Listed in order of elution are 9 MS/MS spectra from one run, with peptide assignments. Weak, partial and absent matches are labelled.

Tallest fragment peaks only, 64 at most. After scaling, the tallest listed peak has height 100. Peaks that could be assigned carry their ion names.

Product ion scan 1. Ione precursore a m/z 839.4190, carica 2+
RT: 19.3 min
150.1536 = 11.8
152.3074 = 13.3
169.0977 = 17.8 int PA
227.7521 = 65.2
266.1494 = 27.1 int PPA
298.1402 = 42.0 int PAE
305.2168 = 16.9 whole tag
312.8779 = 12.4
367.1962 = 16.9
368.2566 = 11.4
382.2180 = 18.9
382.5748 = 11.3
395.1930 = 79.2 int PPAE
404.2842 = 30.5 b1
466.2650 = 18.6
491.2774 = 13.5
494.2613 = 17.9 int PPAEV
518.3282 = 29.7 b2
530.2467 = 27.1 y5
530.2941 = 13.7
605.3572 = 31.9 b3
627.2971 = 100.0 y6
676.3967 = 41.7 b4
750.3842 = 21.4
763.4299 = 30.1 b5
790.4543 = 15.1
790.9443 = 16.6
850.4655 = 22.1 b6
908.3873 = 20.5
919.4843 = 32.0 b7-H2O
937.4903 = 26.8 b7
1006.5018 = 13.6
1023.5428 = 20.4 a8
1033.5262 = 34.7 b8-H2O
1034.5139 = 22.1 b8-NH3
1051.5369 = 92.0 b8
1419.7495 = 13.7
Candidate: [TMTpro]-VNSASSSNPPAEVD
Probability: 0.99

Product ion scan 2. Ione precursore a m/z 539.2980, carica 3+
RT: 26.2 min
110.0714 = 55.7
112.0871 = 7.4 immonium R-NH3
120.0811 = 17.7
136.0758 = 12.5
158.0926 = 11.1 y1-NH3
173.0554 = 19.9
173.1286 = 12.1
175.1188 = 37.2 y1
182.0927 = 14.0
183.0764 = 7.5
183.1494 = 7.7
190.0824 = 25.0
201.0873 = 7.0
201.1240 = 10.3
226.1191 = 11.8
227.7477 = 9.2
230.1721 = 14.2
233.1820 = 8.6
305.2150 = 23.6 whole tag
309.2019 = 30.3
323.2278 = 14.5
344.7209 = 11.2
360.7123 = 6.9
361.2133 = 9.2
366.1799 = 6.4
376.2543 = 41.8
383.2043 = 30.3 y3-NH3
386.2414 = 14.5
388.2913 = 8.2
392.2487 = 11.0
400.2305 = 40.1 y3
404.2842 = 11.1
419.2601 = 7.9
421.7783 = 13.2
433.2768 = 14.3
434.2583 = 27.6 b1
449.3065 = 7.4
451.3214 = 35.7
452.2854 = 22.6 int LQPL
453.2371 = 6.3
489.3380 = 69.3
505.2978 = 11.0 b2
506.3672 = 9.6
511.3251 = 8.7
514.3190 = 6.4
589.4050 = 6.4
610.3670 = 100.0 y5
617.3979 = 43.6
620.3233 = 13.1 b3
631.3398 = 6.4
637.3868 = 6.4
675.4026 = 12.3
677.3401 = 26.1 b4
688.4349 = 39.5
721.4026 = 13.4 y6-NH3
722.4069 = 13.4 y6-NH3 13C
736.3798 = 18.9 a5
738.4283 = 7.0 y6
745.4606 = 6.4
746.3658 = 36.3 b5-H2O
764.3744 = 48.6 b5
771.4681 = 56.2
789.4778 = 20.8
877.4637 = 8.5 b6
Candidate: [TMTpro]-EADGSLQPLPQR via the M+1 peak
Probability: 0.99

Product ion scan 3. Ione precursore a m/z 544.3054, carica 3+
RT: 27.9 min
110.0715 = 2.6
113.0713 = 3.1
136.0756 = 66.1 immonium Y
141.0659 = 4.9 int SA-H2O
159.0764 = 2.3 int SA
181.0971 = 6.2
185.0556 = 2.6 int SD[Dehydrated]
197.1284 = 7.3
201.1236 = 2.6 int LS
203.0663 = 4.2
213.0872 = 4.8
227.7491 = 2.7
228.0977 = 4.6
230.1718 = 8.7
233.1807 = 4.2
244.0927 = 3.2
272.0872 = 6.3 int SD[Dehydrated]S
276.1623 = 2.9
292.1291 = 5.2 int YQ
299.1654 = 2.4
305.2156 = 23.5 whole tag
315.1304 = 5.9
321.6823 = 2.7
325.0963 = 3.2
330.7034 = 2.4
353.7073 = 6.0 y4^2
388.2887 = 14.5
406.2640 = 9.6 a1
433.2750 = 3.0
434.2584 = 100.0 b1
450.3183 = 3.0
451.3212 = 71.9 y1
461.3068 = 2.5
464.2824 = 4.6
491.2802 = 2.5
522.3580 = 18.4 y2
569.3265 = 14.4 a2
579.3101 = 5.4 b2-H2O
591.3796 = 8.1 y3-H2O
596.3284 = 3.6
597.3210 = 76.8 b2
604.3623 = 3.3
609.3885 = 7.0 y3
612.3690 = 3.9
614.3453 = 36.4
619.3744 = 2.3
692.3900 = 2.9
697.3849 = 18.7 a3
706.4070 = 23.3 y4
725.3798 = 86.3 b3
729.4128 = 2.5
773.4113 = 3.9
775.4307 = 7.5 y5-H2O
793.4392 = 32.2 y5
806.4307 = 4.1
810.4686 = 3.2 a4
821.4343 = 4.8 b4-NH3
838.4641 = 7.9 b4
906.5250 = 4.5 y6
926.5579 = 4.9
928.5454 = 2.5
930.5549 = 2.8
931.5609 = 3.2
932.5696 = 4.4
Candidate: [TMTpro]-EYQLSD[Dehydrated]SAK[TMTpro]
Probability: 0.70
Close rivals: [TMTpro]-EYQLSDS[Dehydrated]AK[TMTpro] - 0.15
These differ only in where the modification sits.

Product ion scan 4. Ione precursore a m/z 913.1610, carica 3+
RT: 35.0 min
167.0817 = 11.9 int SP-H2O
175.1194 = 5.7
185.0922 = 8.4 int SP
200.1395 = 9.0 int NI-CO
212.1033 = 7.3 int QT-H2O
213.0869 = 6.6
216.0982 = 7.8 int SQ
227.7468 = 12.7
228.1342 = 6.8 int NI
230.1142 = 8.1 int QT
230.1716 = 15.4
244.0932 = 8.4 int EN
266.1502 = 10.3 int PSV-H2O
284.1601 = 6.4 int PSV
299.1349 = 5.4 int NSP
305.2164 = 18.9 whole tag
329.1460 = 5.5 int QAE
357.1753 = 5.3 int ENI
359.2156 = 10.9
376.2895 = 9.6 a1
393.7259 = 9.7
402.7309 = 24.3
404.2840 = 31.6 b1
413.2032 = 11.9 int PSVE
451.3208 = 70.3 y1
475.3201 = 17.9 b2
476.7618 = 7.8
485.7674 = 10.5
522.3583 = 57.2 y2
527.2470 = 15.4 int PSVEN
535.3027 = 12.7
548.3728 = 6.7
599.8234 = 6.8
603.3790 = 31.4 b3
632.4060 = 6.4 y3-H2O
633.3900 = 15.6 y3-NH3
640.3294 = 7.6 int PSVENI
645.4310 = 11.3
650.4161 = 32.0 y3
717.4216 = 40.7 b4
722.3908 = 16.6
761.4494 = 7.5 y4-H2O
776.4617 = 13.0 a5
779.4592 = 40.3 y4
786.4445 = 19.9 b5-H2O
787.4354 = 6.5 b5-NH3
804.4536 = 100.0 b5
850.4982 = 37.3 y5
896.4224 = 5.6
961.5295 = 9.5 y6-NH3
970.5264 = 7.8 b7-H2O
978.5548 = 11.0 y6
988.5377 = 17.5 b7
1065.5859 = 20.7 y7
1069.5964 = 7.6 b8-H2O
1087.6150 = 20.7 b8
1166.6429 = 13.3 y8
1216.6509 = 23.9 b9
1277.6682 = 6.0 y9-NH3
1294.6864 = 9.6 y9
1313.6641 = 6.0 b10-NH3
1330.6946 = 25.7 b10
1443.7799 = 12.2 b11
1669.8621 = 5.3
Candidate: [TMTpro]-VAQNSPSVENIQTSQAEQAK[TMTpro]
Probability: 0.99

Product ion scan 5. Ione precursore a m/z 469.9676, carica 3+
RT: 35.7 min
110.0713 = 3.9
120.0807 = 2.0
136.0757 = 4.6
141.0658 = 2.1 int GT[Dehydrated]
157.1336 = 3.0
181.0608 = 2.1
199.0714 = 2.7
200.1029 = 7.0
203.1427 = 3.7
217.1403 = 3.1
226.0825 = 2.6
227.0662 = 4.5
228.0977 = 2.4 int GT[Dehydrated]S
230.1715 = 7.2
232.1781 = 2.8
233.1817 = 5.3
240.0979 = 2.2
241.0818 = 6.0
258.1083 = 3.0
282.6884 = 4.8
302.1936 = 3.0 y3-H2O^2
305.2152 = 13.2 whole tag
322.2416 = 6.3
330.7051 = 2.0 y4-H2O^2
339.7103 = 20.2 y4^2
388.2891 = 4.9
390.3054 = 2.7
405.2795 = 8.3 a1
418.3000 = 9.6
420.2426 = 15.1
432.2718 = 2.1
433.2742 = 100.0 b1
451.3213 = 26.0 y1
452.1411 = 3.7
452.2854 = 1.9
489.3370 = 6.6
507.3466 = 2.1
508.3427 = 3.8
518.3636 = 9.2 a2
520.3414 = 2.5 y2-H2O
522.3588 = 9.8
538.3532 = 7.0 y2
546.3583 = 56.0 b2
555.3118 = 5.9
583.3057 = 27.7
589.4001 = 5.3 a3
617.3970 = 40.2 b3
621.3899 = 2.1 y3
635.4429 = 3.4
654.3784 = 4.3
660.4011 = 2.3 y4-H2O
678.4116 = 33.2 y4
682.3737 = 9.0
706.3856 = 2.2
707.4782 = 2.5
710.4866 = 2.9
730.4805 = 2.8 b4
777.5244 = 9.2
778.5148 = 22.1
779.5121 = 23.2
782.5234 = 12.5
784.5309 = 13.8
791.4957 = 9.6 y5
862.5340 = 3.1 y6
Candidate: [TMTpro]-QIALGT[Dehydrated]SK[TMTpro]
Probability: 0.85

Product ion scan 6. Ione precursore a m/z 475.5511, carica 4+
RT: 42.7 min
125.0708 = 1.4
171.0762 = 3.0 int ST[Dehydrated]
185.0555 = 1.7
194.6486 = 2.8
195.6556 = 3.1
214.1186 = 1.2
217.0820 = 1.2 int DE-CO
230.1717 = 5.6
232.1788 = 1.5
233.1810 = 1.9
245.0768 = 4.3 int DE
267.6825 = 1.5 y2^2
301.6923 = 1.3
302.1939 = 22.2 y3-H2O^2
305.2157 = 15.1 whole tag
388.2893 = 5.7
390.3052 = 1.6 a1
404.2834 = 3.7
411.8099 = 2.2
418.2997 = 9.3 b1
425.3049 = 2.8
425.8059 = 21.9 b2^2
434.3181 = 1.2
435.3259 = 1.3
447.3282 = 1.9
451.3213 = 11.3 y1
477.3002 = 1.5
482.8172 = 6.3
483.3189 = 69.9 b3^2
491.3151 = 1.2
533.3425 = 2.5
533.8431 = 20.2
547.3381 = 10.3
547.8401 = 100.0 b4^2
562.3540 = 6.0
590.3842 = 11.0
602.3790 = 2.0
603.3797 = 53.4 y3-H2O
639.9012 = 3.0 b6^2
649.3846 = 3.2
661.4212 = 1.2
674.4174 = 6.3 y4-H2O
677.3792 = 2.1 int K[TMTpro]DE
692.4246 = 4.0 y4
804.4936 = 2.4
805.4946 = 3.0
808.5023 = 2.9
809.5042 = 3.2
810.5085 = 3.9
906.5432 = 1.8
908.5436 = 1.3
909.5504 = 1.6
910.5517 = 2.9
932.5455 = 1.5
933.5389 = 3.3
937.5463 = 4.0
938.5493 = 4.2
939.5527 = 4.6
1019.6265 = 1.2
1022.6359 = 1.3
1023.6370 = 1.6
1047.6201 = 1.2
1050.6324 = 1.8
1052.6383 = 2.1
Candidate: [TMTpro]-LK[TMTpro]DELAST[Dehydrated]K[TMTpro]
Probability: 0.85
Close rivals: [TMTpro]-LK[TMTpro]DELAS[Dehydrated]TK[TMTpro] - 0.05
These differ only in where the modification sits.

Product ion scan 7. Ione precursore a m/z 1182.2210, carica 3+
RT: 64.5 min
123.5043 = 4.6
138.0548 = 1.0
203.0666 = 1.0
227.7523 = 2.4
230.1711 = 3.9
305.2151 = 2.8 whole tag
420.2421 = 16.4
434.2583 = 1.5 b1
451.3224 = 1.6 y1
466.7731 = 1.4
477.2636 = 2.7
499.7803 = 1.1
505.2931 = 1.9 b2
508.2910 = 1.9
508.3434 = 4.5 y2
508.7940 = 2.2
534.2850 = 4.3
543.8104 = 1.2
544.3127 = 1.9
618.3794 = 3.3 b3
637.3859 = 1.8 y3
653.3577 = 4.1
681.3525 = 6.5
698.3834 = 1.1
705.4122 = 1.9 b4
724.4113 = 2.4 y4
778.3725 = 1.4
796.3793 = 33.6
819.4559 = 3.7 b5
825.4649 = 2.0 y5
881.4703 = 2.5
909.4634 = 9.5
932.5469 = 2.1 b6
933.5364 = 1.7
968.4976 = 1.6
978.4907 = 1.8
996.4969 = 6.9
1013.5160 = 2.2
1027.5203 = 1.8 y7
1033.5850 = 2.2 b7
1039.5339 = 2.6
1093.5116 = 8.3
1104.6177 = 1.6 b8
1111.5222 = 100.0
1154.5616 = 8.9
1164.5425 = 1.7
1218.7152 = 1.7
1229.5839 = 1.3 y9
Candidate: [TMTpro]-EALSNLTALTSDSDTDSSSDSDSDTSEGK[TMTpro] via the M+1 peak
Probability: 0.90

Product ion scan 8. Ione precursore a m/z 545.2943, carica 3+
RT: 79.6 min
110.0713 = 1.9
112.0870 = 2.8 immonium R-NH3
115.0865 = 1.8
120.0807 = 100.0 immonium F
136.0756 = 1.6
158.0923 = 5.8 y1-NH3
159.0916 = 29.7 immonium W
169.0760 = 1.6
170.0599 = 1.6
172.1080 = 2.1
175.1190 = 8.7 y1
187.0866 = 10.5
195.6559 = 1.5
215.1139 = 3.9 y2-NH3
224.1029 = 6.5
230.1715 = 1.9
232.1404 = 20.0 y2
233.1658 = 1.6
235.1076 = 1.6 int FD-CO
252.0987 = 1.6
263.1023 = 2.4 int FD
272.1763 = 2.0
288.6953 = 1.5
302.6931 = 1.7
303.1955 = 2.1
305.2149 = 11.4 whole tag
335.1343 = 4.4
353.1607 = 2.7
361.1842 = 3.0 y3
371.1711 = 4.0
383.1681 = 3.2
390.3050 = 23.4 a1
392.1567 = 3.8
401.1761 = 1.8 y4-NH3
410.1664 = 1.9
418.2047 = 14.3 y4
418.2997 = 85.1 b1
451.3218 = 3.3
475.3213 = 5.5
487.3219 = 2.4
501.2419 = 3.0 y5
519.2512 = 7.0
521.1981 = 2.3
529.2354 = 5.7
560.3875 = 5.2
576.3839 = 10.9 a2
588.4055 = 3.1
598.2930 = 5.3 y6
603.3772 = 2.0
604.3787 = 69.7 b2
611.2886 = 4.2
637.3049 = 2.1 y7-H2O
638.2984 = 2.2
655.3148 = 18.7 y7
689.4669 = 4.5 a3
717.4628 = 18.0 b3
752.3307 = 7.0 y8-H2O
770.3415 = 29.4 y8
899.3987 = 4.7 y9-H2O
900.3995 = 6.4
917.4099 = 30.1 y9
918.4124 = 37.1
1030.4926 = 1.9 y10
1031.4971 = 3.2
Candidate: [TMTpro]-IWIFDGPT[Dehydrated]GEGR
Probability: 0.75

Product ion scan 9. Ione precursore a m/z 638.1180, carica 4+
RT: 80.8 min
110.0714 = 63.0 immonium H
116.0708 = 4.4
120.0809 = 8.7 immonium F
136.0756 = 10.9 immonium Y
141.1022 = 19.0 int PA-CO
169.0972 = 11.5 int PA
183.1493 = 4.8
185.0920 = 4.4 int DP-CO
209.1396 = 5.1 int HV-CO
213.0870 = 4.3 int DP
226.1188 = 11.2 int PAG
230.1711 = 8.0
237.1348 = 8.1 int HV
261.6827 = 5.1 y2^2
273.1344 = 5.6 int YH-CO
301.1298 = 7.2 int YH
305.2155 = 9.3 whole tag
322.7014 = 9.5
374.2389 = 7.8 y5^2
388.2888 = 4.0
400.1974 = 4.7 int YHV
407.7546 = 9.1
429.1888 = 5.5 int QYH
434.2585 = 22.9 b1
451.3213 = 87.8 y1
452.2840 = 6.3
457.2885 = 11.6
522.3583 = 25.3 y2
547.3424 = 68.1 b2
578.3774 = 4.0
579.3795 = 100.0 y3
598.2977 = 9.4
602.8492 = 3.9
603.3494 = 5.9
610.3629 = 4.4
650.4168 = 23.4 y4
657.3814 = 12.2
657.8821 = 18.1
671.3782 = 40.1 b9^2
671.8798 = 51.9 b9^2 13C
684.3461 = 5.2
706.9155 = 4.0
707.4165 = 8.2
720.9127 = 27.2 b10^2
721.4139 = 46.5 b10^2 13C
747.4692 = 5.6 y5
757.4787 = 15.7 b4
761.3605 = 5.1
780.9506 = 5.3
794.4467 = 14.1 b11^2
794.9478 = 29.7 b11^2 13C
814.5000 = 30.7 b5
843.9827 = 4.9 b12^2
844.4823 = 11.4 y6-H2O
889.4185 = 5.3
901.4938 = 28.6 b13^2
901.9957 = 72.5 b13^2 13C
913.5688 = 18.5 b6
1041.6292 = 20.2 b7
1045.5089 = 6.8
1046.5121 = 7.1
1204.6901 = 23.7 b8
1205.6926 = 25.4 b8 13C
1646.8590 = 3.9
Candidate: [TMTpro]-ELPLGVQYHVFVDPAGAK[TMTpro] via the M+1 peak
Probability: 0.99

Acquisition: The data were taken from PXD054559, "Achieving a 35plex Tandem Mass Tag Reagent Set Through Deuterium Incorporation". Sample source (organism): Homo sapiens. Sample conditions: material: cells. The digesting enzyme was trypsin. Note that fragmentation was by HCD.